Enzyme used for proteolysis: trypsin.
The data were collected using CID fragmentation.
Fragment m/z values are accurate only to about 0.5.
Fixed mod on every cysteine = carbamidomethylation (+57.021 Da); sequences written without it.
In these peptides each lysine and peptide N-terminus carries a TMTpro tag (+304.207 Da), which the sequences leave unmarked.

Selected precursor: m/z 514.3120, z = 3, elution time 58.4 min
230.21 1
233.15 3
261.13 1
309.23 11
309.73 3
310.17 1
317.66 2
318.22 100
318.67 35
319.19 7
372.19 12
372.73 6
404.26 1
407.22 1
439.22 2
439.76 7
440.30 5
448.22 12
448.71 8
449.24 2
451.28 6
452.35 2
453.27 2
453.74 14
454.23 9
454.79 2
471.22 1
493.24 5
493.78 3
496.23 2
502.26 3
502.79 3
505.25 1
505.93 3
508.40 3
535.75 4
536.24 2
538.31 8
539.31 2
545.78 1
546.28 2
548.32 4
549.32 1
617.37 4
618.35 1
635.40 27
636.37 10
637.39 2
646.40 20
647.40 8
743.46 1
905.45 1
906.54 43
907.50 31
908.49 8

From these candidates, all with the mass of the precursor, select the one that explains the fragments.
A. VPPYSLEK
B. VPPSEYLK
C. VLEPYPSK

Candidate C, VLEPYPSK. Ion matches (b and y): 2 for A, 2 for B and 9 for C.

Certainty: confident, 99%
Labelled peaks: y3 2+ (318.22); b4 2+ (372.19); y5-H2O 2+ (439.22); y5 2+ (448.22); y1 (451.28); y1 isotope (452.35); b5 2+ (453.74); b6-H2O 2+ (493.24); b6 2+ (502.26); y2 (538.31); y2 isotope (539.31); y3-H2O (617.37); y3-H2O isotope (618.35); y3 (635.40); y3 isotope (636.37); b3 (646.40); b3 isotope (647.40); b4 (743.46); b5 (906.54); b5 isotope (907.50)